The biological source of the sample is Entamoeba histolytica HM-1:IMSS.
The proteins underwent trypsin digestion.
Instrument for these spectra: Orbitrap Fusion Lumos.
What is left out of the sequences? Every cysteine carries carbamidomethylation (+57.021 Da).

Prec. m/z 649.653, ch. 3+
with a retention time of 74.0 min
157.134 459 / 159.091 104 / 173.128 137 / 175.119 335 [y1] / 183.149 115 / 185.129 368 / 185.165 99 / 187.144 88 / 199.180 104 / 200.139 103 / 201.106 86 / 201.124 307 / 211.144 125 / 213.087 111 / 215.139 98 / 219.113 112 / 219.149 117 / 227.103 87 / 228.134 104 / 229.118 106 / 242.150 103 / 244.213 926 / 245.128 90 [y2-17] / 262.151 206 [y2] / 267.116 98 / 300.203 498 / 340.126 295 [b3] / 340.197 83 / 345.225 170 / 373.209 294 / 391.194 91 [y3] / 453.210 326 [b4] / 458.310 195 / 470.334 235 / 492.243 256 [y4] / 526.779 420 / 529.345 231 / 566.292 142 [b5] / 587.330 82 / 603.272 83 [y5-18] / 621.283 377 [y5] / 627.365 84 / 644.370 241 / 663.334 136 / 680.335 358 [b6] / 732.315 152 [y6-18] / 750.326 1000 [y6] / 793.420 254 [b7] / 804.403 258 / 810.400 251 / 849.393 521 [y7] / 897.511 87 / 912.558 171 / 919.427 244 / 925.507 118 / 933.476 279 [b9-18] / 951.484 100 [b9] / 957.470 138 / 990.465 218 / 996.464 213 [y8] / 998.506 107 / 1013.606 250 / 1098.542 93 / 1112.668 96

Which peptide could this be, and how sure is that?
DSHIINIGTFVEETESR, very high